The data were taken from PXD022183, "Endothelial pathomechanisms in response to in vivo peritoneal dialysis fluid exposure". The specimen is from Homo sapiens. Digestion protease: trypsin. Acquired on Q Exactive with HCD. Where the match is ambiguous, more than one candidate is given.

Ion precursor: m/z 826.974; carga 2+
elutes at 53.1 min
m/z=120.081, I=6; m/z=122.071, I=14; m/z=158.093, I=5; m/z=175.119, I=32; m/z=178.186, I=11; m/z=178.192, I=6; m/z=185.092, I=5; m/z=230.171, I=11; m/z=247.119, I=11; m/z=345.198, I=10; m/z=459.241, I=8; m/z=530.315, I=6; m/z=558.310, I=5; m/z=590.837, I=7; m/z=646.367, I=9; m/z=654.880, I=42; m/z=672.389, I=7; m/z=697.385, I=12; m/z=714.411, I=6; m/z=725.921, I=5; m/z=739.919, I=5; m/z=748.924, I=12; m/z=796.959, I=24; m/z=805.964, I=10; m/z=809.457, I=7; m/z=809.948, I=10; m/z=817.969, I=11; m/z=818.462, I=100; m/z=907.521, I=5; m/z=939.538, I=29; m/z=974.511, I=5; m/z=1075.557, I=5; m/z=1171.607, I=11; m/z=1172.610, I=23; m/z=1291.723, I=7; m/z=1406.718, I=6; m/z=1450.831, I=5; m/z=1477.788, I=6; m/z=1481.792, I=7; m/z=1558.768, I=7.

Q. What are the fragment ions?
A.
mz,ion
158.093,y1-NH3
175.119,y1
230.171,whole tag
345.198,b1
459.241,b2
530.315,a3
558.310,b3
590.837,b8++
646.367,y11-NH3++
654.880,y11++
697.385,b4-NH3
714.411,b4
739.919,b11++
817.969,prec-H2O++
818.462,prec-NH3++
907.521,b6-NH3
939.538,y8
1291.723,y11-NH3

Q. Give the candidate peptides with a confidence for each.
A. (tmt)-DNVRPLQQLGQR
Estimated confidence: 99%

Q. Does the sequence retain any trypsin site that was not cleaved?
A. Missed cleavages: none.

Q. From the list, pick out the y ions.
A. y1, y8 and y11.

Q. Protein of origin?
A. Carbonic anhydrase 4 (CA4, P22748), residues 268 to 279.

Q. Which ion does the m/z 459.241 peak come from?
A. The annotation at m/z 459.241 is b2, which stands for the first 2 residues (DN), charge 1+.